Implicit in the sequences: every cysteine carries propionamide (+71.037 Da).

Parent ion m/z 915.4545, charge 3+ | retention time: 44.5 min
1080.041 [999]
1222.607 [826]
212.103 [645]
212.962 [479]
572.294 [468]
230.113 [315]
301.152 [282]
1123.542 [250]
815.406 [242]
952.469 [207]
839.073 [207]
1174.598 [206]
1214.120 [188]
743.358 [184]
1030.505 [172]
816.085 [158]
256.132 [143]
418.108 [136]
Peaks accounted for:
572.29,y4
1030.51,y8
952.47,y17^2
1080.04,y20^2
1222.61,y23^2
230.11,b3
301.15,b4
212.10,b3-H2O
Sequence: GTAAPTSPTGPTTTSATTLDQSKPWNR
Assignment confidence: good, 90%
Formula: C116H186N34O43
Share of listed intensity explained: 64%
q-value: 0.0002
Neutral mass: 2743.342 Da
Order not shown by the fragments: G1-A3, P5-S7, P8-G10, P11-L19, D20-K23, P24-R27

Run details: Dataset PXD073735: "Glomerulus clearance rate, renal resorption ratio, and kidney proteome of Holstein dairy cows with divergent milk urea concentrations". Species sampled: Bos taurus. Proteins were cut into peptides with trypsin. Data acquired on Q Exactive HF.